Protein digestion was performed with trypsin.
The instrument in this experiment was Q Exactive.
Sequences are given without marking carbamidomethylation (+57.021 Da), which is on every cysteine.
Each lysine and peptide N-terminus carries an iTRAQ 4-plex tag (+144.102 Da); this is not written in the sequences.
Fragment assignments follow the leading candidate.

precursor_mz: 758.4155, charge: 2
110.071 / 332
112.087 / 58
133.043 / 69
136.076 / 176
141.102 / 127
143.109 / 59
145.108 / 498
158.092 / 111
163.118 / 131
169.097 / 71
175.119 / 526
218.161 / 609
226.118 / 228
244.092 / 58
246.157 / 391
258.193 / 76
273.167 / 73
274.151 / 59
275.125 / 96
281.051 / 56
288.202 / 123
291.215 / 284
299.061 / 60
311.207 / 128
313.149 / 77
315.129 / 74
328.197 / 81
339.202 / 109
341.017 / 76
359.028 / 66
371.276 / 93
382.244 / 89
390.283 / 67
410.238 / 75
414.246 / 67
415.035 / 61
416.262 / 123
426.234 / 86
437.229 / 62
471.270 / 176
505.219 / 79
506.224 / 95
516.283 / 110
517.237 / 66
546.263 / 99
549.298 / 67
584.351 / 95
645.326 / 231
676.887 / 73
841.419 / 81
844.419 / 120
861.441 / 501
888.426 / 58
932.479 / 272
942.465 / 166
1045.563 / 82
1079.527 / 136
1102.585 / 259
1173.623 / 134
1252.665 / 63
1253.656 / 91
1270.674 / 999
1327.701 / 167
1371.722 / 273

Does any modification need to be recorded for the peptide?
Negative.

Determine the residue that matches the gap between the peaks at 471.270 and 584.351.
Observed 113.081, residue mass 113.084, matched to leucine or isoleucine (L/I).

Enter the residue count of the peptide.
The peptide is 14 residues long.

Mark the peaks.
112.087	immonium R-NH3
141.102	internal PA-CO
145.108	tag ion
158.092	y(1)-NH3
169.097	internal PA
175.119	y(1)
218.161	a(1)
226.118	internal PAG
246.157	b(1)
313.149	internal PTN
339.202	internal PAGL
410.238	internal PAGLA
414.246	b(3)
426.234	internal PTNL
471.270	b(4)
549.298	y(5)
584.351	b(5)
645.326	y(6)-H2O
844.419	y(8)-NH3
861.441	y(8)
932.479	y(9)
1045.563	y(10)
1102.585	y(11)
1173.623	y(12)
1252.665	y(13)-H2O
1253.656	y(13)-NH3
1270.674	y(13)

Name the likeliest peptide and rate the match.
#1 TPAGLAPTNLSSSR, probability 99%

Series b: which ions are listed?
b1, b3, b4 and b5.

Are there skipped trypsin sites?
None were missed.

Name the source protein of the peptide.
Serine/arginine repetitive matrix protein 2 (Srrm2, Q8BTI8), residues 2310 to 2323.